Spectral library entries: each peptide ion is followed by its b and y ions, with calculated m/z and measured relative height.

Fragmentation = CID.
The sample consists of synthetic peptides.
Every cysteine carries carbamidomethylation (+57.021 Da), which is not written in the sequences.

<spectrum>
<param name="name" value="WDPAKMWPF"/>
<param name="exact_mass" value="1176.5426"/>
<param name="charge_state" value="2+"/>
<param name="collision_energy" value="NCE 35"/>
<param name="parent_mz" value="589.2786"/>
<productMz>263.139 299.653 302.114 365.173 390.199 399.166 438.725 449.218 458.213 470.203 496.239 506.739 580.259 598.298 708.354 729.339 779.391 876.444 915.418 991.471 1012.471</productMz>
<relInt>276 1 336 2 6 8 808 57 18 16 7 60 143 7 17 49 24 999 367 25 1</relInt>
<assignment>"y2" "b5^2+" "b2" "b6^2+" "y6^2+" "b3" "y7^2+" "y3" "b7^2+" "b4" "y8^2+" "b8^2+" "y4" "b5" "y5" "b6" "y6" "y7" "b7" "y8" "b8"</assignment>
</spectrum>

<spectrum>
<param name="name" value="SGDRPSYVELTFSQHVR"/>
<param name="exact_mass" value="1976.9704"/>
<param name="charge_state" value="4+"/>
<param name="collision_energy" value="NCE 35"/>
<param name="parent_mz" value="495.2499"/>
<productMz>145.061 175.119 180.440 206.127 208.598 209.450 257.124 258.473 260.088 270.156 274.187 292.156 300.640 313.672 329.851 382.172 387.206 405.888 411.246 416.189 431.706 437.730 460.242 489.253 496.228 513.242 521.604 539.305 552.770 558.793 573.637 600.274 603.293 608.328 611.980 626.337 630.987 689.859 720.344 733.375 763.337 773.405 784.373 862.405 874.453 902.437 987.537 991.448 1104.532 1205.580</productMz>
<relInt>6 29 2 3 7 6 11 18 9 8 28 23 12 98 26 204 274 180 57 36 320 273 53 47 1 10 26 38 107 999 59 47 63 305 93 74 176 39 6 11 273 71 1 77 22 1 3 29 2 1</relInt>
<assignment>"b2" "y1" "y4^3+" "y3^2+" "b4^2+" "y5^3+" "b5^2+" "y6^3+" "b3" "y4^2+" "y2" "y7^3+" "b6^2+" "y5^2+" "y8^3+" "b7^2+" "y6^2+" "y10^3+" "y3" "b4" "b8^2+" "y7^2+" "y11^3+" "y12^3+" "b9^2+" "b5" "y13^3+" "y4" "b10^2+" "y9^2+" "y14^3+" "b6" "b11^2+" "y10^2+" "y15^3+" "y5" "y16^3+" "y11^2+" "b13^2+" "y12^2+" "b7" "y6" "b14^2+" "b8" "y7" "b16^2+" "y8" "b9" "b10" "b11"</assignment>
</spectrum>

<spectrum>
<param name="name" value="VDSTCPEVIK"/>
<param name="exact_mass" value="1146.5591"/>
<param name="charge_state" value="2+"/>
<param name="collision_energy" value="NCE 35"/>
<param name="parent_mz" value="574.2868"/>
<productMz>215.103 260.197 293.184 302.135 359.265 373.199 403.182 423.723 467.239 488.308 524.753 563.213 585.361 660.266 745.391 789.308 846.439 888.377 933.471 1001.461 1048.498</productMz>
<relInt>277 158 1 86 68 106 52 36 467 19 56 137 987 3 959 39 294 133 999 177 160</relInt>
<assignment>"b2" "y2" "y5^2+" "b3" "y3" "y6^2+" "b4" "y7^2+" "y8^2+" "y4" "y9^2+" "b5" "y5" "b6" "y6" "b7" "y7" "b8" "y8" "b9" "y9"</assignment>
</spectrum>

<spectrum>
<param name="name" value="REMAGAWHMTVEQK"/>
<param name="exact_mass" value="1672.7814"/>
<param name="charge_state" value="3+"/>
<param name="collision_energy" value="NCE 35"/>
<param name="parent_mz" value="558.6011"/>
<productMz>209.099 252.145 273.129 275.171 286.151 368.189 404.214 417.191 436.718 470.216 488.229 503.282 529.758 535.737 545.250 565.277 586.260 593.787 604.330 616.287 629.306 635.795 694.826 700.316 735.371 759.347 764.345 802.366 872.429 939.425 1058.509 1070.466 1186.567 1270.582 1399.625</productMz>
<relInt>2 3 1 94 5 2 11 13 274 393 22 42 41 122 35 9 137 20 178 145 5 97 9 999 337 28 214 263 81 22 3 20 2 2 2</relInt>
<assignment>"b3^2+" "y4^2+" "b5^2+" "y2" "b2" "y6^2+" "y3" "b3" "y7^2+" "b8^2+" "b4" "y4" "y8^2+" "b9^2+" "b5" "y9^2+" "b10^2+" "y10^2+" "y5" "b6" "y11^2+" "b11^2+" "y12^2+" "b12^2+" "y6" "y13^2+" "b13^2+" "b7" "y7" "b8" "y8" "b9" "y10" "b11" "b12"</assignment>
</spectrum>

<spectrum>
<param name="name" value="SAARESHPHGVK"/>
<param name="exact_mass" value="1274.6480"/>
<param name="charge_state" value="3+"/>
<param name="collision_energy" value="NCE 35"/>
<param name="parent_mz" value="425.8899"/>
<productMz>147.113 152.105 159.076 220.634 258.132 269.161 303.203 337.690 370.178 381.206 386.215 440.262 487.234 515.257 515.744 537.314 559.297 565.279 594.815 602.289 674.373 739.348 761.405 836.401</productMz>
<relInt>88 14 21 14 9 415 87 21 356 409 37 46 165 525 525 536 169 999 31 42 7 332 4 4</relInt>
<assignment>"y1" "y3^2+" "b2" "y4^2+" "b5^2+" "y5^2+" "y3" "y6^2+" "b7^2+" "y7^2+" "b4" "y4" "b9^2+" "b5" "b10^2+" "y5" "y10^2+" "b11^2+" "y11^2+" "b6" "y6" "b7" "y7" "b8"</assignment>
</spectrum>

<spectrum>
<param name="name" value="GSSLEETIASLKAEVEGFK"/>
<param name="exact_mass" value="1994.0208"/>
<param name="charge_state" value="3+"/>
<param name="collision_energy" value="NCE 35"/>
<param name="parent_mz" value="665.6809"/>
<productMz>232.093 294.181 345.177 351.203 354.682 390.200 454.248 474.219 480.245 510.790 554.306 579.314 589.824 603.262 608.825 644.343 646.366 696.890 704.310 708.356 708.864 761.412 779.393 817.394 825.933 888.431 907.488 975.463 1020.572 1088.547 1107.604 1216.642</productMz>
<relInt>6 2 26 11 1 3 32 37 3 11 253 12 119 23 20 24 135 168 11 23 23 484 72 67 999 43 7 4 1 5 1 1</relInt>
<assignment>"b3" "y2" "b4" "y3" "y6^2+" "y7^2+" "y8^2+" "b5" "y4" "y9^2+" "y10^2+" "y5" "y11^2+" "b6" "b12^2+" "b13^2+" "y12^2+" "y13^2+" "b7" "y6" "b14^2+" "y14^2+" "y7" "b8" "y15^2+" "b9" "y8" "b10" "y9" "b11" "y10" "b12"</assignment>
</spectrum>

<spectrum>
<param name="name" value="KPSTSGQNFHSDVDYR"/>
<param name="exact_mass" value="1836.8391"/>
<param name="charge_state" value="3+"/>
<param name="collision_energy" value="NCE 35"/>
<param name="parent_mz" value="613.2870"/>
<productMz>175.119 226.155 227.108 251.137 313.187 338.182 343.677 377.672 414.235 446.201 453.209 474.233 501.267 542.762 552.278 558.288 576.757 586.278 640.786 643.792 667.305 669.297 693.326 712.813 750.839 754.337 763.337 800.390 806.853 832.371 891.396 947.458 1038.464 1084.517 1152.507 1171.549 1280.565 1286.576 1337.587 1385.644 1424.619 1525.667</productMz>
<relInt>7 31 4 1 2 929 1 2 5 27 9 8 7 56 36 13 7 40 5 44 28 25 36 19 999 125 50 23 125 13 54 42 8 9 4 2 1 1 2 1 1 1</relInt>
<assignment>"y1" "b2" "y3^2+" "b5^2+" "b3" "y2" "b7^2+" "y6^2+" "b4" "y7^2+" "y3" "b9^2+" "b5" "b10^2+" "y4" "b6" "y9^2+" "b11^2+" "y10^2+" "b12^2+" "y5" "y11^2+" "b13^2+" "y12^2+" "b14^2+" "y6" "y13^2+" "b8" "y14^2+" "b15^2+" "y7" "b9" "y8" "b10" "y9" "b11" "y10" "b12" "y11" "b13" "y12" "y13"</assignment>
</spectrum>

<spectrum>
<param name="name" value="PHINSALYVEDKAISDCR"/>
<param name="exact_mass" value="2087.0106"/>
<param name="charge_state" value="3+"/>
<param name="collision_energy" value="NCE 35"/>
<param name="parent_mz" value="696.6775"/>
<productMz>235.119 269.108 275.143 335.150 348.203 361.169 367.203 425.216 450.177 462.246 482.729 498.269 537.209 547.251 549.278 562.790 596.785 620.304 620.315 650.293 678.317 684.351 719.870 721.330 733.399 734.859 770.377 776.412 813.893 849.425 877.441 896.462 927.457 964.452 995.531 1093.494 1124.573 1192.563 1239.600 1468.710</productMz>
<relInt>109 17 14 214 19 53 14 35 60 21 46 31 105 217 24 80 70 78 78 122 999 546 87 151 59 45 46 102 113 80 455 75 709 130 144 49 36 4 45 3</relInt>
<assignment>"b2" "y4^2+" "b5^2+" "y2" "b3" "y6^2+" "b7^2+" "y7^2+" "y3" "b4" "y8^2+" "b9^2+" "y4" "y9^2+" "b5" "b10^2+" "y10^2+" "b11^2+" "b6" "y5" "y11^2+" "b12^2+" "b13^2+" "y6" "b7" "y12^2+" "y13^2+" "b14^2+" "y14^2+" "y7" "b16^2+" "b8" "y16^2+" "y8" "b9" "y9" "b10" "y10" "b11" "y12"</assignment>
</spectrum>

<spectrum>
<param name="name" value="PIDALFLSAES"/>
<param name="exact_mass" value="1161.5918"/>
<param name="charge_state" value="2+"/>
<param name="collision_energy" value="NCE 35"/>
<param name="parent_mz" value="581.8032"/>
<productMz>211.144 235.092 306.130 326.171 393.162 397.208 506.246 510.292 653.314 657.361 766.398 770.445 837.435 857.477 928.514 952.462 1057.556</productMz>
<relInt>9 59 30 40 487 35 572 327 247 697 26 999 19 110 79 20 144</relInt>
<assignment>"b2" "y2" "y3" "b3" "y4" "b4" "y5" "b5" "y6" "b6" "y7" "b7" "y8" "b8" "b9" "y9" "b10"</assignment>
</spectrum>

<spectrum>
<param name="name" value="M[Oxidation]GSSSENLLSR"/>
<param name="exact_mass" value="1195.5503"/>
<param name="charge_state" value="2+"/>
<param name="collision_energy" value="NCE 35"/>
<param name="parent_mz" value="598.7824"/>
<productMz>175.119 205.064 262.151 292.096 366.206 375.235 379.128 453.238 466.160 488.319 496.754 525.265 602.362 709.246 731.405 818.437 822.330 905.469 935.414 992.501 1022.446 1049.522</productMz>
<relInt>31 380 453 130 3 592 55 18 39 215 46 12 41 35 383 490 186 999 180 263 58 77</relInt>
<assignment>"y1" "b2" "y2" "b3" "y6^2+" "y3" "b4" "y8^2+" "b5" "y4" "y9^2+" "y10^2+" "y5" "b7" "y6" "y7" "b8" "y8" "b9" "y9" "b10" "y10"</assignment>
</spectrum>

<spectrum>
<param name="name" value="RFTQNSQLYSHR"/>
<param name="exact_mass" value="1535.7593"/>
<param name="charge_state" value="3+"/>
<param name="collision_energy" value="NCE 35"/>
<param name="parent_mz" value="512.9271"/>
<productMz>156.593 175.119 200.109 203.116 267.145 281.640 304.177 312.178 324.167 338.182 367.683 399.210 402.212 405.224 431.712 445.728 488.254 502.749 533.283 562.273 569.786 613.302 617.302 647.326 675.357 681.831 690.836 734.358 803.416 862.417 890.448 975.501 1004.491 1138.564 1225.596</productMz>
<relInt>10 79 22 6 11 109 68 96 84 143 346 438 41 133 84 126 263 69 219 999 37 43 26 313 709 66 53 117 138 303 27 89 7 8 6</relInt>
<assignment>"y2^2+" "y1" "y3^2+" "b3^2+" "b4^2+" "y4^2+" "b2" "y2" "b5^2+" "y5^2+" "b6^2+" "y3" "y6^2+" "b3" "b7^2+" "y7^2+" "b8^2+" "y8^2+" "b4" "y4" "b9^2+" "b10^2+" "y10^2+" "b5" "y5" "b11^2+" "y11^2+" "b6" "y6" "b7" "y7" "b8" "y8" "b9" "b10"</assignment>
</spectrum>

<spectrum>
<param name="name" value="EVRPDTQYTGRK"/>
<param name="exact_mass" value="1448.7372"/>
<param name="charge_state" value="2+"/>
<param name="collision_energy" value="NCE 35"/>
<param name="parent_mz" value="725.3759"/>
<productMz>385.219 482.272 533.270 597.299 624.346 652.323 698.347 752.405 853.453 989.469 1065.532 1090.516 1147.538 1303.639 1320.702</productMz>
<relInt>53 56 60 999 22 432 418 9 566 47 94 37 38 23 8</relInt>
<assignment>"b3" "b4" "y9^2+" "b5" "y5" "b11^2+" "b6" "y6" "y7" "b8" "y9" "b9" "b10" "b11" "y11"</assignment>
</spectrum>